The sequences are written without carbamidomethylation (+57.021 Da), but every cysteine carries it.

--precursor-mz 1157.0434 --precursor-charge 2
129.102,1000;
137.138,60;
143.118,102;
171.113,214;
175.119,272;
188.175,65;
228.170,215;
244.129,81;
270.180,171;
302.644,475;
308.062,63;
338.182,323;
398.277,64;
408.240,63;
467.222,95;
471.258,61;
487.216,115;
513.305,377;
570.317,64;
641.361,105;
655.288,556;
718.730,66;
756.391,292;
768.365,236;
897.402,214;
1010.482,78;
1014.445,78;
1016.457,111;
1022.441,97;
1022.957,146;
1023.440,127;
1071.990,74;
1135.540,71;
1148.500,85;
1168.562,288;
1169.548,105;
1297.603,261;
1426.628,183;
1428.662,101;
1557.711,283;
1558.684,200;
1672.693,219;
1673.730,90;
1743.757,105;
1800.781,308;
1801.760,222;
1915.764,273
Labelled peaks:
* 175.119 = y1
* 338.182 = y2
* 467.222 = y3
* 655.288 = y5
* 768.365 = y6
* 897.402 = y7
* 1010.482 = y8
* 1168.562 = y10
* 1297.603 = y11
* 1426.628 = y12
* 1557.711 = y13
* 1672.693 = y14
* 1743.757 = y15
* 1800.781 = y16
* 1022.441 = y18++
* 1071.990 = y19++
* 171.113 = b2
* 270.180 = b3
* 398.277 = b4
* 513.305 = b5
* 570.317 = b6
* 641.361 = b7
* 756.391 = b8
* 1016.457 = b10
* 143.118 = a2
* 228.170 = internal-VK
* 244.129 = internal-KD
Assignment: GLVKDGADMEEGTLEIGMEYR (very high)
PTMs: none
Monoisotopic mass: 2312.0664 Da
Bonds covered: 17 of 20
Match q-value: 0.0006
Taxon: Brachypodium distachyon
Neutral mass: 2312.072 Da

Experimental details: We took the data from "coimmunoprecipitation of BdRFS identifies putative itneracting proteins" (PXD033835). Species sampled: Brachypodium distachyon. Recorded for this sample: material: leaf; health: healthy; extract: co-immunoprecipitation eluate, in-gel trypsin digest. Protein digestion was performed with trypsin. Precursors were fragmented using HCD; instrument: Q Exactive HF.